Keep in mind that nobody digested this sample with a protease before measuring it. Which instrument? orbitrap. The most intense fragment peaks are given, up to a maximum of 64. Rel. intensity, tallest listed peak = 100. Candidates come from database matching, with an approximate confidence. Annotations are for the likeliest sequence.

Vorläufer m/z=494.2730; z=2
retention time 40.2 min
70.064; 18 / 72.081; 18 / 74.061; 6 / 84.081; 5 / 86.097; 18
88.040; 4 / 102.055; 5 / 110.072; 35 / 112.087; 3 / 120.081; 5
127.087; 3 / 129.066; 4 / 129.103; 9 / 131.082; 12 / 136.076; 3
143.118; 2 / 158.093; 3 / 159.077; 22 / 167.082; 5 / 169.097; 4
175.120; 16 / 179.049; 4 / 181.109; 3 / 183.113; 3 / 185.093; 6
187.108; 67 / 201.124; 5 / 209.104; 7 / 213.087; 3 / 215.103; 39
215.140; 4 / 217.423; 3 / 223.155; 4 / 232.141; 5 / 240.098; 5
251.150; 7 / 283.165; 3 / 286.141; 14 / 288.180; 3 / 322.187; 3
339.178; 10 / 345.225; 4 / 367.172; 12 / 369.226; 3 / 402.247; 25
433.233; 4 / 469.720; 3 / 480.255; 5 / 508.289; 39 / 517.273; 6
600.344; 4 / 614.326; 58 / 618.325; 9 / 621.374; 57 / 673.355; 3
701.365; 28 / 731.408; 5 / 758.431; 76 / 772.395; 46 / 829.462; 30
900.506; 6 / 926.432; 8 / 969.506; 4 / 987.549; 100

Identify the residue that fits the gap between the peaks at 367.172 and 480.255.
Gap: 113.083 | Match: leucine or isoleucine (L/I) | Residue mass: 113.084

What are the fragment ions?
175.120 y1 +R; 232.141 y2 +G; 345.225 y3 +L; 508.289 y4 +Y; 621.374 y5 +L; 758.431 y6 +H; 829.462 y7 +A; 900.506 y8 +A; 159.077 b2 +SA; 367.172 b4 +AH; 480.255 b5 +L; 158.093 y1-NH3; 131.082 a2; 339.178 a4; 322.187 int. AHL; 86.097 immonium L/I; 110.072 immonium H; 112.087 immonium R-NH3; 136.076 immonium Y

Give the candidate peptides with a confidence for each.
SAAHLYLGR
Chance of being right: 99%
Further peaks fit a co-eluting peptide: DVASPDGLGR (2+), giving 215.103 b2; 286.141 b3; 402.247 y4; 517.273 y5; 614.326 y6; 772.395 y8